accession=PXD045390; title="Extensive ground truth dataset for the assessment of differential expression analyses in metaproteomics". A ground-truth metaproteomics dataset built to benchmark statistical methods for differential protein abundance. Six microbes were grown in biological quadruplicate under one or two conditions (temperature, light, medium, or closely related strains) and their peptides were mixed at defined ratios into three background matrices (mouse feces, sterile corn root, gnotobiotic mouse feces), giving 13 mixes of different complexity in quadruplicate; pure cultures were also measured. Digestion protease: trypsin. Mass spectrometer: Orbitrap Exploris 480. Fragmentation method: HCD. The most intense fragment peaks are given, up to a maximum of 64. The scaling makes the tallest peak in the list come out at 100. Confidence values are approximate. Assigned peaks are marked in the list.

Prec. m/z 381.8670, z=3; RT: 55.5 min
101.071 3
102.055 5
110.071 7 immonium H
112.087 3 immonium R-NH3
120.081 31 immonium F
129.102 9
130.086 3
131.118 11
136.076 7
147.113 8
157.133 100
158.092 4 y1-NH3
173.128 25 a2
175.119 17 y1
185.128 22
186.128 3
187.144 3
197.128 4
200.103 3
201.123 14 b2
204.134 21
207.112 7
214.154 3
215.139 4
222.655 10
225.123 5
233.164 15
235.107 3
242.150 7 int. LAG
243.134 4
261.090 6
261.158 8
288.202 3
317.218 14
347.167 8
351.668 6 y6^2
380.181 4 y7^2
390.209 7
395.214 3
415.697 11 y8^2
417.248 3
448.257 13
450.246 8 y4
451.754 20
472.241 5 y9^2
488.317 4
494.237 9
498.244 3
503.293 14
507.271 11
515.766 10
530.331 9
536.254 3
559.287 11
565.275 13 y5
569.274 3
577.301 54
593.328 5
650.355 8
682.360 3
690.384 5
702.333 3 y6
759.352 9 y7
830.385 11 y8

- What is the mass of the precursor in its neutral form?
  Taking the proton mass 1.00728 off the m/z and then multiplying by 3 gives 1142.579 Da.

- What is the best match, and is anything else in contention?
  LSLAGHDGFAR
P(correct): 99%

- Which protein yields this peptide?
  Peptidase (RL0230, Q1MMT3, Rhizobium johnstonii), residues 249 to 259; it is shared, with other genes numbering 3.

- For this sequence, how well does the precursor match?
  Expected m/z 381.8684; deviation -3.6 ppm.

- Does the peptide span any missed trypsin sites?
  No, none.